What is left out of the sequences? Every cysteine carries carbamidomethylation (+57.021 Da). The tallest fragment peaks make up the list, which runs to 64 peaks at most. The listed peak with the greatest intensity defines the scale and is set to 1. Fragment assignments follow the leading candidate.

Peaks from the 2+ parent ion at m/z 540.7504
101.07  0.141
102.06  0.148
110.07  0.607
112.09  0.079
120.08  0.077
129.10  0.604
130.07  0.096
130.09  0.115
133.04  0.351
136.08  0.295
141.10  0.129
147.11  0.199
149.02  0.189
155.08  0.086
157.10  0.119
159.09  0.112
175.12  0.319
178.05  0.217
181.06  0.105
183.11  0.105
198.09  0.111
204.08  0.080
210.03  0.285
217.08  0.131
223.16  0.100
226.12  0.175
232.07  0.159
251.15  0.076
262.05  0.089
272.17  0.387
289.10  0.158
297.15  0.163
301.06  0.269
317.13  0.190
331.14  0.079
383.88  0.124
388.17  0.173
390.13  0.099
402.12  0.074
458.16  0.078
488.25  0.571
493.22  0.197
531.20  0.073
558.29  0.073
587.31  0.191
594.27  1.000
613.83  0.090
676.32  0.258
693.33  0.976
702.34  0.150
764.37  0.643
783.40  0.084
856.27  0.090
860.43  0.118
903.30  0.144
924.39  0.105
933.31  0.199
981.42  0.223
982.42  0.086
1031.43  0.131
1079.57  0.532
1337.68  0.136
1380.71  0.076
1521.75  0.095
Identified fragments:
ion	m/z
immonium R-NH3	112.09
a2	129.10
immonium C(cam)	133.04
b2	157.10
y1	175.12
int. GCA	289.10
b3	317.13
int. CAV	331.14
b4	388.17
y4	493.22
y5	594.27
y6	693.33
y7	764.37
y8	924.39
y9	981.42
Top hit: VGCAVTSCAR
Match confidence: 0.99
Precursor error: +1.0 ppm; Cleavages seen: 7 of 9; From protein: GLIPR1-like protein 2 (Glipr1l2, Q9CQ35); Position in protein: 168-177; Taxon: Mus musculus; Precursor neutral mass: 1079.486 Da

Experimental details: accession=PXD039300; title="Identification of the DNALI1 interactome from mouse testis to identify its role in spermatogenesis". The sample originates from Mus musculus. Anti-DNALI1 immunoprecipitation from mouse testis was analysed by LC-MS/MS to identify DNALI1-interacting proteins during spermatogenesis. Testis from Dnali1 knockout mice served as the negative control for the wild-type pull-down. Recorded for this sample: material: testis; genotype: wild type; treatment: anti-DNALI1 immunoprecipitation; extract: anti-DNALI1 immunoprecipitate; method: Orbitrap Fusion HCD DDA. The peptides come from proteins digested with trypsin. These are deconvoluted peaks, so an ion of higher charge, the precursor included, can appear at its 1+ m/z.